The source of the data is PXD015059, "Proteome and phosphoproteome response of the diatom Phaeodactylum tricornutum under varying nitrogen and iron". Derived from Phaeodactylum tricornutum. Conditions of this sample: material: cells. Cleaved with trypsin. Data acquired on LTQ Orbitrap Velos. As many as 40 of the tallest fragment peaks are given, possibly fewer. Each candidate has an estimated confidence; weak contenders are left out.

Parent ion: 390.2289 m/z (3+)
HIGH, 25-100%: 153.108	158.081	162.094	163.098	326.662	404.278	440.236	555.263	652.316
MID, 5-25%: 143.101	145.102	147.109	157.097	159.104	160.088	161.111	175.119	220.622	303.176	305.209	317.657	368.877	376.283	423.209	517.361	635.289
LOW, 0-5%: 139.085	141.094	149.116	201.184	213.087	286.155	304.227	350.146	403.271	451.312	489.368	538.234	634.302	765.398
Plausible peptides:
- (itraq8)-VLPDHQR [0.99]
Mods: an iTRAQ 8-plex tag on the N-terminus; Species: Phaeodactylum tricornutum
Annotation: {"175.119": "y1", "213.087": "internal-PD", "220.622": "y3^2", "303.176": "y2", "317.657": "y5-H2O^2", "326.662": "y5^2", "350.146": "internal-PDH", "376.283": "a1", "404.278": "b1", "423.209": "y3-NH3", "440.236": "y3", "489.368": "a2", "517.361": "b2", "538.234": "y4-NH3", "555.263": "y4", "634.302": "y5-H2O", "635.289": "y5-NH3", "652.316": "y5", "765.398": "y6"}